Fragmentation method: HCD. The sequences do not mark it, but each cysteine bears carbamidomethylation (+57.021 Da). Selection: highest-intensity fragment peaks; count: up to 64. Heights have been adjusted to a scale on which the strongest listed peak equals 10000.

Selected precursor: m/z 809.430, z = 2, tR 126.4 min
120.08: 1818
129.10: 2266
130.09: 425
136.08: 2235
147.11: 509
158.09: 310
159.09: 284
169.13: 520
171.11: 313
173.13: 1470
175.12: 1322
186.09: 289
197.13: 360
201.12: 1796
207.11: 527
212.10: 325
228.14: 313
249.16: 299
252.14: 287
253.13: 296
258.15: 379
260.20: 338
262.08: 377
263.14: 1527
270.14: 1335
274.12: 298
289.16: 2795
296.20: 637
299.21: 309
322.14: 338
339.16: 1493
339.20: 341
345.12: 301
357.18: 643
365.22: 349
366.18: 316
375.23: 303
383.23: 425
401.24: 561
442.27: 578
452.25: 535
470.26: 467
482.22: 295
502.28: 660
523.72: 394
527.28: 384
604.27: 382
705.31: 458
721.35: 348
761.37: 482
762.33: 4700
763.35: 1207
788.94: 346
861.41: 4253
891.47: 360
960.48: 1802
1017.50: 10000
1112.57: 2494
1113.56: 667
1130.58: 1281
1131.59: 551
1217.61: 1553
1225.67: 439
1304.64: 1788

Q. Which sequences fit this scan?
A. {"LSISSIGVVGTAEDNR": "99%"}

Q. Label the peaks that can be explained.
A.
- 158.09: y1-NH3
- 171.11: int(IG)
- 173.13: a2
- 175.12: y1
- 201.12: b2
- 258.15: int(SIG)
- 289.16: y2
- 296.20: b3-H2O
- 383.23: b4-H2O
- 401.24: b4
- 470.26: b5-H2O
- 604.27: y5
- 705.31: y6
- 762.33: y7
- 861.41: y8
- 960.48: y9
- 1017.50: y10
- 1112.57: y11-H2O
- 1113.56: y11-NH3
- 1130.58: y11
- 1217.61: y12
- 1304.64: y13

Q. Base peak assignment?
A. The m/z 1017.50 peak is y10, meaning the last 10 residues (GVVGTAEDNR), charge 1+.

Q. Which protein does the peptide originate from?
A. D-dopachrome decarboxylase (DDT, P30046), residues 60 to 75; number of other genes with the same peptide: 1.